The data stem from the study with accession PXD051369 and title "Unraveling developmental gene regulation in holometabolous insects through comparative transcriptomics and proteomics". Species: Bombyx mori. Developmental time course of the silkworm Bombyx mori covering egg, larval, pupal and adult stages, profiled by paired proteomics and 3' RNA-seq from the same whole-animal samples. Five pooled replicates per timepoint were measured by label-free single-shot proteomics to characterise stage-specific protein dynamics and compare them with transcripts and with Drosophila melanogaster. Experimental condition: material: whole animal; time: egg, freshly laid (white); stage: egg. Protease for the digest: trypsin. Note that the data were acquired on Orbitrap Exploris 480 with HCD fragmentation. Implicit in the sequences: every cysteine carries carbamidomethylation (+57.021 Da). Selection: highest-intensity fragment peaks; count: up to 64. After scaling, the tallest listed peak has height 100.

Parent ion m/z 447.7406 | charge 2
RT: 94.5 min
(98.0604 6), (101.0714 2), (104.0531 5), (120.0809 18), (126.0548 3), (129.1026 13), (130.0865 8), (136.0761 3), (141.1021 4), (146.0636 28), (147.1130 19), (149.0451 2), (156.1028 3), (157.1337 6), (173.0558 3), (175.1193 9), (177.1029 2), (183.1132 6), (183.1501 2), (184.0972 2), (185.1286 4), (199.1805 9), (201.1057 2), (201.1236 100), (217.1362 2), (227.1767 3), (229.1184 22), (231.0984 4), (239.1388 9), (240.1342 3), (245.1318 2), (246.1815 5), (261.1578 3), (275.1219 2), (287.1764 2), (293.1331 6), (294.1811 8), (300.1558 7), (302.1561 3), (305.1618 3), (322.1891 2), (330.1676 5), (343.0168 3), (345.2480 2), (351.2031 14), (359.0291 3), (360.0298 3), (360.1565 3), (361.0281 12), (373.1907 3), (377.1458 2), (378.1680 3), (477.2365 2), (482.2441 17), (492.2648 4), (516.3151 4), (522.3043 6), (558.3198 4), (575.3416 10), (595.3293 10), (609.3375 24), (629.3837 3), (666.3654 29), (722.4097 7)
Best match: DLALMGFK (0.99)
Modified residues: none | Formula: C41H67N9O11S | Calculated mass: 893.4681 Da | Intensity explained: 56% | Bonds covered: 6 of 7 | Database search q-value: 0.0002 | Protein: NEDD8-activating enzyme E1 catalytic subunit (A0A8R1WJ63) | Residues: 64-71 | Organism: Bombyx mori | Neutral mass: 893.467 Da | Stretches of unproven order: D1-L2
Labelled peaks:
y1 147.1130
y2 294.1811
y3 351.2031
y4 482.2441
y5 595.3293
y6 666.3654
b2 229.1184
b3 300.1558
y1-H2O 129.1026
y1-NH3 130.0865
a2 201.1236
int LA-CO 157.1337
int LA 185.1286
int LM-CO 217.1362
int LM 245.1318
int LMG 302.1561
int ALMG 373.1907
imm(M) 104.0531
imm(F) 120.0809